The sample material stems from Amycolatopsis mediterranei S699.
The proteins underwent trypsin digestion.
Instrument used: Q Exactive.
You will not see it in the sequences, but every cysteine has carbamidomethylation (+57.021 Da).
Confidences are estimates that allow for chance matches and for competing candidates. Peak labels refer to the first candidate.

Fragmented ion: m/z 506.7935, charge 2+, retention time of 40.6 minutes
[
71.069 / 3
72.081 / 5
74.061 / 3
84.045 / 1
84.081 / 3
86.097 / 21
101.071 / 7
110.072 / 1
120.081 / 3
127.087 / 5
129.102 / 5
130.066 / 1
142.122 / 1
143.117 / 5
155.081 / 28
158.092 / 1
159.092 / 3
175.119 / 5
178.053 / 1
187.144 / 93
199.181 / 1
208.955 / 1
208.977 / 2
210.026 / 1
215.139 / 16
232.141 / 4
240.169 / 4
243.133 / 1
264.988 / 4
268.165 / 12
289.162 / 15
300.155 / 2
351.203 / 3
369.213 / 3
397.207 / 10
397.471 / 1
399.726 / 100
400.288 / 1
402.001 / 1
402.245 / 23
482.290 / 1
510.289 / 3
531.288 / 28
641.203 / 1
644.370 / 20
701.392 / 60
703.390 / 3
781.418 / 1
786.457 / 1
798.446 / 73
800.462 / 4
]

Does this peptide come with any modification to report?
Negative.

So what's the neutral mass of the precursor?
1011.572 Da, obtained as 2 × (m/z − 1.00728).

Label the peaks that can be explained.
y1 +R at 175.119 | y2 +G at 232.141 | y3 +G at 289.162 | y4 +L at 402.245 | y5 +E at 531.288 | y6 +L at 644.370 | y7 +G at 701.392 | y7++ at 351.203 | y8 +P at 798.446 | y8++ at 399.726 | b2 +TL at 215.139 | b4 +PG at 369.213 | y1-NH3 at 158.092 | y8-NH3 at 781.418 | a1 at 74.061 | a2 at 187.144 | int(PG-CO) at 127.087 | int(PG) at 155.081 | int(LE) at 243.133 | int(LPG) at 268.165 | int(GLE) at 300.155 | int(PGLE) at 397.207 | int(PGLEL) at 510.289 | immonium E-H2O at 84.045 | immonium L/I at 86.097

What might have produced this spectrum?
TLPGLELGGR
Confidence in the match: near certain, 99%

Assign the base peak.
Assignment for m/z 399.726: y8++, i.e. the last 8 residues (PGLELGGR), charge 2+.

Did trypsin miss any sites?
No, none.

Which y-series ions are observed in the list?
y1, y2, y3, y4, y5, y6, y7 and y8.